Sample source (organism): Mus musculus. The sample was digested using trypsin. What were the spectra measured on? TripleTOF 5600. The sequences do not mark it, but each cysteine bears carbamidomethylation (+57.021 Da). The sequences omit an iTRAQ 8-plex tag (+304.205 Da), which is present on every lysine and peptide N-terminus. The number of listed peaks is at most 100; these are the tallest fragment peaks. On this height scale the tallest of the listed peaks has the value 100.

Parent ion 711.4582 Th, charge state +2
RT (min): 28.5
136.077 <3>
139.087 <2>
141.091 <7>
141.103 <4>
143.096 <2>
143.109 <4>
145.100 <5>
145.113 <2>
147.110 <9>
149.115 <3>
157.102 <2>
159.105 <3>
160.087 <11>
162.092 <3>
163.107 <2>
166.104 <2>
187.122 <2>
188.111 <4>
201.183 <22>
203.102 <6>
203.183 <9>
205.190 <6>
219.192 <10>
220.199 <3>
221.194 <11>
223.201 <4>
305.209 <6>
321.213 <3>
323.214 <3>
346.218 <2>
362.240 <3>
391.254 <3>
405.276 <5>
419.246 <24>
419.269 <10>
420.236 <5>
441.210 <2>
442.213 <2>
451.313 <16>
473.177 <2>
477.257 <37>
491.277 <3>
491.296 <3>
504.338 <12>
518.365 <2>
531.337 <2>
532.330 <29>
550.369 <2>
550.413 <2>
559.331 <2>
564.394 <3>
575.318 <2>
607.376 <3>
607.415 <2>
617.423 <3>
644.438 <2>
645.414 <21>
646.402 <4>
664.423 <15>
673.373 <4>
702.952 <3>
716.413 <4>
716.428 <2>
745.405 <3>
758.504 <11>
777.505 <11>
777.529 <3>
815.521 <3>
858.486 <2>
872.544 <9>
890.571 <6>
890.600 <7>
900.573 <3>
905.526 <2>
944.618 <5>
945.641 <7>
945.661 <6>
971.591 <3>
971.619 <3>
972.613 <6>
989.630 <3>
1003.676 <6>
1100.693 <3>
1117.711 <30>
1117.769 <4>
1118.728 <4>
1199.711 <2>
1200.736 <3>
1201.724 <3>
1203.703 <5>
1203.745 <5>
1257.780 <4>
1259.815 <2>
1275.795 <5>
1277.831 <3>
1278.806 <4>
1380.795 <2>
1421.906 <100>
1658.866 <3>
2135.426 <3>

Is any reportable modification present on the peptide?
No.

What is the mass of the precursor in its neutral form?
That works out to 1420.902 Da: (m/z − 1.00728) × 2.

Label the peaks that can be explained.
y1 +K = 451.313 | y3 +GV = 607.415 | y4 +G = 664.423 | y5 +L = 777.505 | y6 +I = 890.600 | y7 +I = 1003.676 | b1 +N = 419.246 | b2 +I = 532.330 | b3 +I = 645.414 | b4 +L = 758.504 | b5 +G = 815.521 | b6 +G = 872.544 | b7 +V = 971.619 | a1 = 391.254 | a2 = 504.338 | a3 = 617.423 | precursor-NH3(2+) = 702.952 | intact tag = 305.209

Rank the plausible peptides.
NIILGGVK, probability 99%